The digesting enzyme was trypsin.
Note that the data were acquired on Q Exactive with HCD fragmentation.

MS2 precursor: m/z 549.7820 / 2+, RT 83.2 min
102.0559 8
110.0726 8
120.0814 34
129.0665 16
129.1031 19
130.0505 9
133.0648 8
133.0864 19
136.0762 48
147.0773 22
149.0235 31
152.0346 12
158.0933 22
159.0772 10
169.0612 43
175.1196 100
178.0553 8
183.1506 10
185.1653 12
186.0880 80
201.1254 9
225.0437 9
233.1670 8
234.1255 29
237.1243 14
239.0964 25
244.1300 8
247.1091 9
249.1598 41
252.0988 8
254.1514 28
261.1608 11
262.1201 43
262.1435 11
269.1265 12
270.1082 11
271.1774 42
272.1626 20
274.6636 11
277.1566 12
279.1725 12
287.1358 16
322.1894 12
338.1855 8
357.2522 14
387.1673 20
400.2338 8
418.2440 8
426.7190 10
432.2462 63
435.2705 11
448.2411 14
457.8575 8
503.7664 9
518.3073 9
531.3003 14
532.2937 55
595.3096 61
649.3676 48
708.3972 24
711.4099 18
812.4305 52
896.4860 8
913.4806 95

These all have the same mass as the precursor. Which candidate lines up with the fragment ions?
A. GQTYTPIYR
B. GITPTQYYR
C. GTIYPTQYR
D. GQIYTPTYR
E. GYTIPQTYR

Option A, GQTYTPIYR.

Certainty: 99%
Interpreted peaks: imm(Y) 136.0762 | a2 158.0933 | b2-NH3 169.0612 | y1 175.1196 | b2 186.0880 | b3-H2O 269.1265 | b3-NH3 270.1082 | y4 2+ 274.6636 | b3 287.1358 | y2 338.1855 | y7-H2O 2+ 448.2411 | y5 649.3676 | y6 812.4305 | y7 913.4806